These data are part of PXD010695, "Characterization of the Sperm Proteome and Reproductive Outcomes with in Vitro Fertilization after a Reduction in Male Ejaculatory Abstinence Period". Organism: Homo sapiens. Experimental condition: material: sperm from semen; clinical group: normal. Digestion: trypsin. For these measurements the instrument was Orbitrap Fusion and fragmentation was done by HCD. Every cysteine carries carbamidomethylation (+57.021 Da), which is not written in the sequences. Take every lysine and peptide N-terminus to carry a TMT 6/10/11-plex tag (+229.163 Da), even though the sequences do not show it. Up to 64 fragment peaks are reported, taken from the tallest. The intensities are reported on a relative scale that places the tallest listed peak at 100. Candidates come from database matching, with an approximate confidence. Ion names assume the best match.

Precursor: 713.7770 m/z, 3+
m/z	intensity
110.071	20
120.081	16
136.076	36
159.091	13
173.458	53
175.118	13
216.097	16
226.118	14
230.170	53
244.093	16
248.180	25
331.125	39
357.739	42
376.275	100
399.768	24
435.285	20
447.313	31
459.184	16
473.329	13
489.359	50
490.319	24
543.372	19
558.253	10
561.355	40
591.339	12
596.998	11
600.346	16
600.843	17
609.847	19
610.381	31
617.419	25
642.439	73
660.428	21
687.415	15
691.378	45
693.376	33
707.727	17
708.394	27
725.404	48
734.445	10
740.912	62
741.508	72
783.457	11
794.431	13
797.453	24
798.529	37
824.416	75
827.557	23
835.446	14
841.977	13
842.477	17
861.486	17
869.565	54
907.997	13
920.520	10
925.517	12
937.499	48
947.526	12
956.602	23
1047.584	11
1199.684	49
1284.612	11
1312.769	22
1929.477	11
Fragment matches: 376.275 is y1 +K | 489.359 is y2 +L | 617.419 is y3 +Q | 357.739 is y4^2 +P | 827.557 is y5 +I | 543.372 is b3 +VTL | 642.439 is b4 +V | 741.508 is b5 +V | 798.529 is b6 +G | 869.565 is b7 +A | 956.602 is b8 +S | 1199.684 is b10 +QD | 1312.769 is b11 +I | 216.097 is int(GAS) | 331.125 is int(SQD) | 230.170 is tag ion
Top candidate: VTLVVGASQDIIPQLK
Estimated probability: 0.99
Other contenders: -
Chemical formula: C92[13C]8H173N21[15N]2O27
Theoretical neutral mass: 2138.3080 Da
Precursor error: +0.5 ppm
Intensity explained: 39%
Cleavages seen: 12 of 15
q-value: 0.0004
From protein: Catechol O-methyltransferase (COMT, P21964)
Location: 162-177
Species: Homo sapiens
Neutral mass: 2138.309 Da
Order not fixed by the main ion series: V1-L3, Q9-D10
Probable co-eluting peptide: TTGFGMIYDSLDYAK [z=3] - 447.313 is y2 | 610.381 is y3 | 693.376 is b5 | 725.404 is y4 | 824.416 is b6 | 925.517 is y6 | 937.499 is b7